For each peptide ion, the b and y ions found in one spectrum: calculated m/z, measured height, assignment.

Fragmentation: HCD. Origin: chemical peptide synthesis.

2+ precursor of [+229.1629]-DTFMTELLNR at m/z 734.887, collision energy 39
BEGIN PEAKS
175.119 78 [y1]
289.162 14 [y2]
345.197 100 [b1]
446.245 28 [b2]
515.330 42 [y4]
593.313 33 [b3]
644.373 6 [y5]
724.354 30 [b4]
745.420 11 [y6]
825.401 16 [b5]
876.461 9 [y7]
954.444 43 [b6]
1023.529 11 [y8]
1067.528 17 [b7]
1124.577 21 [y9]
1180.612 4 [b8]
1294.655 5 [b9]
END PEAKS

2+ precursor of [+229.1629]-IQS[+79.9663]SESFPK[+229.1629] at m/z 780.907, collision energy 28
BEGIN PEAKS
343.254 44 [b1]
376.276 18 [y1]
471.313 32 [b2]
473.328 100 [y2]
620.397 17 [y3]
707.429 25 [y4]
854.386 8 [b5]
923.504 24 [y6]
1088.486 4 [b7]
1090.502 4 [y7]
END PEAKS

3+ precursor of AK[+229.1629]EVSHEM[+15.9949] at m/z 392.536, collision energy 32
BEGIN PEAKS
166.053 19 [y1]
279.676 10 [b3++]
295.096 13 [y2]
429.302 100 [b2]
432.155 16 [y3]
441.256 7 [b6++]
519.187 63 [y4]
552.781 9 [y7++]
558.345 64 [b3]
618.255 16 [y5]
747.298 12 [y6]
END PEAKS

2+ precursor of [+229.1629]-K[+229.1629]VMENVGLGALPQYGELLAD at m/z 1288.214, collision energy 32
BEGIN PEAKS
205.082 2 [y2]
318.166 2 [y3]
431.250 1 [y4]
587.428 12 [b1]
686.497 8 [b2]
729.431 100 [b10++]
780.377 5 [y7]
785.973 82 [b11++]
817.537 7 [b3]
898.529 14 [b13++]
946.580 11 [b4]
980.061 8 [b14++]
1005.489 30 [y9]
1008.571 5 [b15++]
1060.623 17 [b5]
1073.093 23 [b16++]
1118.573 3 [y10]
1129.635 11 [b17++]
1159.691 23 [b6]
1186.177 5 [b18++]
1216.712 13 [b7]
1221.695 2 [b19++]
1329.797 19 [b8]
1386.818 13 [b9]
1457.855 41 [b10]
1570.939 54 [b11]
1796.050 2 [b13]
END PEAKS

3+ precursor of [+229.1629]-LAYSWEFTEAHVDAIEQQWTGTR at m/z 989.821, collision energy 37
BEGIN PEAKS
175.119 24 [y1]
333.188 13 [y3]
343.254 38 [b1]
414.291 35 [b2]
434.236 16 [y4]
577.355 33 [b3]
620.315 16 [y5]
664.387 58 [b4]
748.374 15 [y6]
770.879 10 [y13++]
782.885 18 [b11++]
806.397 5 [y14++]
832.420 17 [b12++]
850.466 58 [b5]
876.432 30 [y7]
889.933 41 [b13++]
925.452 14 [b14++]
979.509 100 [b6]
1005.475 41 [y8]
1046.515 5 [b16++]
1118.559 22 [y9]
1126.577 24 [b7]
1189.596 47 [y10]
1227.625 12 [b8]
1304.623 73 [y11]
1356.667 22 [b9]
1403.691 40 [y12]
1427.704 29 [b10]
1540.750 11 [y13]
END PEAKS

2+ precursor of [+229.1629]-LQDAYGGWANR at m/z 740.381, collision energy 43
BEGIN PEAKS
175.119 100 [y1]
289.162 9 [y2]
302.154 4 [y5++]
343.254 46 [b1]
360.199 13 [y3]
471.313 22 [b2]
546.278 5 [y4]
586.340 86 [b3]
603.300 7 [y5]
657.377 42 [b4]
660.321 15 [y6]
820.440 17 [b5]
823.385 11 [y7]
877.462 17 [b6]
894.422 72 [y8]
934.483 39 [b7]
1009.449 11 [y9]
1137.507 10 [y10]
END PEAKS

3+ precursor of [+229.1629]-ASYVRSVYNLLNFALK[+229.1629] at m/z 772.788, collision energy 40
BEGIN PEAKS
301.207 16 [b1]
376.276 100 [y1]
388.239 11 [b2]
403.740 13 [b5++]
447.256 7 [b6++]
489.360 70 [y2]
496.790 5 [b7++]
551.303 22 [b3]
560.397 64 [y3]
578.322 11 [b8++]
635.343 88 [b9++]
650.371 24 [b4]
691.885 60 [b10++]
707.465 44 [y4]
748.427 42 [b11++]
805.449 90 [b12++]
821.508 53 [y5]
878.983 23 [b13++]
883.530 3 [y13++]
893.504 3 [b6]
914.501 19 [b14++]
934.592 23 [y6]
965.062 2 [y14++]
971.043 4 [b15++]
992.573 4 [b7]
1008.578 6 [y15++]
1047.676 5 [y7]
1155.636 6 [b8]
1161.719 5 [y8]
1269.679 19 [b9]
1324.783 6 [y9]
1382.763 9 [b10]
1495.847 5 [b11]
1510.883 4 [y11]
1609.890 7 [b12]
1756.958 3 [b13]
END PEAKS

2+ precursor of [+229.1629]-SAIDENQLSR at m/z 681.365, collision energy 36
BEGIN PEAKS
175.119 39 [y1]
262.151 9 [y2]
317.202 26 [b1]
375.235 6 [y3]
388.239 35 [b2]
501.323 36 [b3]
503.294 5 [y4]
616.350 100 [b4]
617.337 40 [y5]
745.393 41 [b5]
746.379 91 [y6]
859.436 28 [b6]
861.406 21 [y7]
974.490 14 [y8]
987.494 35 [b7]
1045.527 25 [y9]
1100.578 12 [b8]
1187.611 17 [b9]
END PEAKS

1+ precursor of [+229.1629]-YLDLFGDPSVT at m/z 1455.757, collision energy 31
BEGIN PEAKS
393.234 12 [b1]
403.219 2 [y4]
506.318 10 [b2]
621.345 64 [b3]
734.429 29 [b4]
881.497 22 [b5]
938.518 11 [b6]
1053.545 100 [b7]
1150.598 2 [b8]
1237.630 7 [b9]
1336.699 4 [b10]
END PEAKS

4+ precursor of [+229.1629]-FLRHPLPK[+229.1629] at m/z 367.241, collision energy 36
BEGIN PEAKS
237.168 32 [y2++]
261.832 7 [b4+++]
323.716 79 [b3++]
376.276 77 [y1]
377.239 13 [b1]
392.245 64 [b4++]
440.771 13 [b5++]
473.328 100 [y2]
490.323 15 [b2]
497.313 3 [b6++]
646.424 43 [b3]
783.483 1 [b4]
END PEAKS

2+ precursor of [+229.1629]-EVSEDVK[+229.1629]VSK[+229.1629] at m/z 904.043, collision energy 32
BEGIN PEAKS
359.213 57 [b1]
376.276 34 [y1]
458.281 39 [b2]
463.308 47 [y2]
509.855 100 [y5++]
545.313 18 [b3]
562.376 27 [y3]
567.368 19 [y6++]
623.358 21 [b7++]
672.892 18 [b8++]
674.356 18 [b4]
675.406 10 [y8++]
716.408 25 [b9++]
724.940 60 [y9++]
789.383 85 [b5]
888.451 14 [b6]
919.634 30 [y4]
1018.703 71 [y5]
1133.729 15 [y6]
1245.709 27 [b7]
1262.772 15 [y7]
1344.777 33 [b8]
1349.804 36 [y8]
1448.872 21 [y9]
END PEAKS

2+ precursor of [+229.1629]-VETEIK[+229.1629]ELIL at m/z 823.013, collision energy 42
BEGIN PEAKS
245.186 2 [y2]
329.239 36 [b1]
458.281 39 [b2]
487.313 7 [y4]
559.329 17 [b3]
579.860 24 [b6++]
644.382 100 [b7++]
688.371 65 [b4]
700.924 39 [b8++]
757.466 9 [b9++]
801.456 26 [b5]
844.570 13 [y5]
957.655 6 [y6]
1086.697 2 [y7]
1187.745 3 [y8]
1316.787 3 [y9]
END PEAKS

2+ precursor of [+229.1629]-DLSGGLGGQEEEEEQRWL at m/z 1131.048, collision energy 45
BEGIN PEAKS
318.181 3 [y2]
345.197 100 [b1]
458.281 18 [b2]
474.282 3 [y3]
545.313 14 [b3]
602.335 22 [b4]
659.356 26 [b5]
731.383 4 [y5]
772.440 9 [b6]
829.462 7 [b7]
860.426 3 [y6]
886.483 4 [b8]
989.469 2 [y7]
1014.542 3 [b9]
1118.511 2 [y8]
1143.584 1 [b10]
1272.627 1 [b11]
END PEAKS

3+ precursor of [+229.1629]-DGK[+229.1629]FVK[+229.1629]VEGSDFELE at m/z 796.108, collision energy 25
BEGIN PEAKS
148.060 50 [y1]
261.145 92 [y2]
345.197 92 [b1]
390.187 8 [y3]
453.776 8 [b4++]
503.310 17 [b5++]
681.939 25 [b6++]
731.473 25 [b7++]
925.535 33 [b11++]
999.069 25 [b12++]
1021.564 58 [y14++]
1063.590 100 [b13++]
1120.133 25 [b14++]
END PEAKS